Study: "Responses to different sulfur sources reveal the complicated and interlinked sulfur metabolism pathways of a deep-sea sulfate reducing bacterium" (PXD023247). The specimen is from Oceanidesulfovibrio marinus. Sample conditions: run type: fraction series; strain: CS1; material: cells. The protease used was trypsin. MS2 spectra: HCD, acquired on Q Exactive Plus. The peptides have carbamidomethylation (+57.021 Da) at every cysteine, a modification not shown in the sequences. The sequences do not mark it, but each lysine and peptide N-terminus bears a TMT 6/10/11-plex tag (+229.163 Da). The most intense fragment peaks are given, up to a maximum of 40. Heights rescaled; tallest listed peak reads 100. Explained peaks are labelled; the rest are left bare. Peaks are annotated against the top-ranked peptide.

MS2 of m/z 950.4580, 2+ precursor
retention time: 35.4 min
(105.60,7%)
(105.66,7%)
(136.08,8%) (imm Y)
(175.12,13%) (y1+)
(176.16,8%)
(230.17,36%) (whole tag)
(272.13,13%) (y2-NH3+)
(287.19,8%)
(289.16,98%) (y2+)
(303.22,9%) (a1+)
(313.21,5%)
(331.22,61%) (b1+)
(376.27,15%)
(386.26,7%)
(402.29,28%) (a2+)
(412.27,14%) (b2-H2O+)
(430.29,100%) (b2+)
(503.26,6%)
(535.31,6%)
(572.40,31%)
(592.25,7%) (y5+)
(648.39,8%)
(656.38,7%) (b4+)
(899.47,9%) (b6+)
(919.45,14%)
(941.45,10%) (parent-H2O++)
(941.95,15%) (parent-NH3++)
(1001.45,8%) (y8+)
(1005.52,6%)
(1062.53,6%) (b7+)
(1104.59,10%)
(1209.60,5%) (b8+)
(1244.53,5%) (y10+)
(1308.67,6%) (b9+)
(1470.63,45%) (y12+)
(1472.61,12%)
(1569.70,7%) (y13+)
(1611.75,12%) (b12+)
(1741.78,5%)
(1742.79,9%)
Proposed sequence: TVPENEYFVMGDNR
Assignment confidence: 0.99
Modifications: only the fixed ones
Formula: C80[13C]4H127N20[15N]O27S
Monoisotopic mass: 1898.9036 Da
Protein's organism: Oceanidesulfovibrio marinus